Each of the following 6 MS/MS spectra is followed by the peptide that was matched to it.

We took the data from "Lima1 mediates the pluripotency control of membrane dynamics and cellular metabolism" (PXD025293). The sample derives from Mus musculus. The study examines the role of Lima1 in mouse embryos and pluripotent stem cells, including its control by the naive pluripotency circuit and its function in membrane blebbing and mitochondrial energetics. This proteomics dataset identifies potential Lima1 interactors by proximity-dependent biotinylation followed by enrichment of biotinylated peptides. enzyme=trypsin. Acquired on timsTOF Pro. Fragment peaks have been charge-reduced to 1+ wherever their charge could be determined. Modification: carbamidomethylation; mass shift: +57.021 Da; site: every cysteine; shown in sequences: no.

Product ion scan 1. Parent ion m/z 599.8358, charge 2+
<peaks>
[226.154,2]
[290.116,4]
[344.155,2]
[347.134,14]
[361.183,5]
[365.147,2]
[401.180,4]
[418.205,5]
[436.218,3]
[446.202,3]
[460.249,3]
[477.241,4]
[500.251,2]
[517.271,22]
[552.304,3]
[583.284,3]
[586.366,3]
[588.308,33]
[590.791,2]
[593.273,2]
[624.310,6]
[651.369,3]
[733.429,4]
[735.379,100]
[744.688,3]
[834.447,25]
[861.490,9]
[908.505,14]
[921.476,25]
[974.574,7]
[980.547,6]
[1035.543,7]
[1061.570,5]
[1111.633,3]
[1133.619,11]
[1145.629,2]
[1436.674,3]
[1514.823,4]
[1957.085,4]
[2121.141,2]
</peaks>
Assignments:
586.37 y(5)
733.43 y(6) +F
861.49 y(7) +Q
974.57 y(8) +L
1111.63 y(9) +H
Top hit: SHLQFLGQLR
Probability: 90%
Monoisotopic mass: 1197.6618 Da
Precursor neutral mass: 1197.657 Da

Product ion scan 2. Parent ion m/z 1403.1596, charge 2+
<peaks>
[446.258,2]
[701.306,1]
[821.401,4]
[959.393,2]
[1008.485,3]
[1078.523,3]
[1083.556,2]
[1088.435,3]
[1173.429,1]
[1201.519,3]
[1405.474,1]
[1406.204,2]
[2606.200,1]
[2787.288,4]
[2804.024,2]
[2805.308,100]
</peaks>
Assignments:
446.26 y(4)
821.40 y(7) +DM[Oxidation]L
1078.52 y(9) +AW
701.31 b(6)
959.39 b(8) +EE
1088.44 b(9) +E
1201.52 b(10) +I
2805.31 p
Top hit: SLQENEEEEIGNLELAWDM[Oxidation]LDLAK
Probability: 90%
Monoisotopic mass: 2804.3062 Da
Precursor neutral mass: 2804.305 Da

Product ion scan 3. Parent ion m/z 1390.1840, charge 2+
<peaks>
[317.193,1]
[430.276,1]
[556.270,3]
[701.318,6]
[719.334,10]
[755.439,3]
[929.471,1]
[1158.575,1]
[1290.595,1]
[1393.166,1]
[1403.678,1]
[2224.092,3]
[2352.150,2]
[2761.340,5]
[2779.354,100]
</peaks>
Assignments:
317.19 y(3) +AAR
430.28 y(4) +L
755.44 y(7) +PDL
1290.60 y(12)
1403.68 y(13) +I
2224.09 y(20)
2352.15 y(21) +Q
556.27 b(5)
719.33 b(6) +Y
929.47 b(8) +PL
1158.58 b(10) +QT
701.32 b(6)-H2O
2779.35 p
Top hit: EAQVQYPLQTFAIGM[Oxidation]EDSPDLLAAR
Probability: 90%
Monoisotopic mass: 2778.3534 Da
Precursor neutral mass: 2778.353 Da

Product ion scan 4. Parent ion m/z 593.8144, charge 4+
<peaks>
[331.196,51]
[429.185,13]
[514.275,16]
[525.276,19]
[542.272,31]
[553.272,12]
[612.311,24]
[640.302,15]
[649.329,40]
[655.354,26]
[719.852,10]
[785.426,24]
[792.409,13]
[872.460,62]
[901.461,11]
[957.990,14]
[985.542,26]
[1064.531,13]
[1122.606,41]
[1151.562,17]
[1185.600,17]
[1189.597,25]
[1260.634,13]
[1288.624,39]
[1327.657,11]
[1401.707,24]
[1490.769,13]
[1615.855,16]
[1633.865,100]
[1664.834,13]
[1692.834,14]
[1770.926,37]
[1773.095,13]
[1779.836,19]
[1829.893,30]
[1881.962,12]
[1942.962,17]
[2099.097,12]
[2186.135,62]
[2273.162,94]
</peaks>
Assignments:
331.20 y(3) +PSK
785.43 y(7)
872.46 y(8) +S
985.54 y(9) +I
1122.61 y(10) +H
1633.87 y(15)
1770.93 y(16) +H
2099.10 y(19) +SIQ
2186.14 y(20) +S
2273.16 y(21) +S
1615.86 y(15)-H2O
1881.96 y(17)-NH3
429.19 SGFH internal
649.33 PETALH internal
Top hit: VSSSIQHPETALHISGFHLPSK
Probability: 90%
Monoisotopic mass: 2371.2284 Da
Precursor neutral mass: 2371.228 Da

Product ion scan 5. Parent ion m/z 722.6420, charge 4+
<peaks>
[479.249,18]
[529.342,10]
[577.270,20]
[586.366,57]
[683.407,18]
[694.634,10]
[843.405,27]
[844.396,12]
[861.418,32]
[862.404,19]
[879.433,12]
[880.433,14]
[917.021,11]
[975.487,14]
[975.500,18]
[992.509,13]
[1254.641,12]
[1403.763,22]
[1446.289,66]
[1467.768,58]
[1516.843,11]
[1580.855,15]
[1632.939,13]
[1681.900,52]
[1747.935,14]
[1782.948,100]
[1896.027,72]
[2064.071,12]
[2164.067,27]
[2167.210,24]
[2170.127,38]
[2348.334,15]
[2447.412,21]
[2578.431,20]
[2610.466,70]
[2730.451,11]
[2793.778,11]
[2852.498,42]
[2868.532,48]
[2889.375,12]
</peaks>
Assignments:
683.41 y(5)
1467.77 y(11)
1580.86 y(12) +L
1681.90 y(13) +T
1782.95 y(14) +T
1896.03 y(15) +L
879.43 b(9)
992.51 b(10) +L
577.27 b(6)-NH3
861.42 b(9)-H2O
862.40 b(9)-NH3
975.49 b(10)-NH3
1403.76 b(14)-NH3
Top hit: QLGAHSPSTLLTTLM[Oxidation]FFNTKYFLLK
Probability: 90%
Monoisotopic mass: 2886.5354 Da
Precursor neutral mass: 2886.539 Da

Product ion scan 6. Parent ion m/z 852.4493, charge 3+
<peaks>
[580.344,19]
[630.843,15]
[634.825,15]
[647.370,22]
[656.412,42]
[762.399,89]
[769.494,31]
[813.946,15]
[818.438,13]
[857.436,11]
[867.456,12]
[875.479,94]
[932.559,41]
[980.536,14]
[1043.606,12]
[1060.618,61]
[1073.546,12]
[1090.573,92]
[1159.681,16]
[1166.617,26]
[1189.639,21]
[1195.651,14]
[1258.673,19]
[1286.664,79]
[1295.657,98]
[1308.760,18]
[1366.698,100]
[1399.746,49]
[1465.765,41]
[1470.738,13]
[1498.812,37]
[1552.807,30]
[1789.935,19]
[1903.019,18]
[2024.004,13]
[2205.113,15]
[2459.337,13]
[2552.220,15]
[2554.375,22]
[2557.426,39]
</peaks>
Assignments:
647.37 y(6)
762.40 y(7) +D
875.48 y(8) +L
1090.57 y(10) +SQ
1189.64 y(11) +V
630.84 y(12) 2+ +A
867.46 b(8)
980.54 b(9) +L
1166.62 b(10) +W
1295.66 b(11) +E
1366.70 b(12) +A
1465.77 b(13) +V
1552.81 b(14) +S
1073.55 y(10)-NH3
2205.11 b(20)-H2O
Top hit: ELSSLHSLLWEAVSQLDQSVVSK
Probability: 90%
Monoisotopic mass: 2554.3279 Da
Precursor neutral mass: 2554.326 Da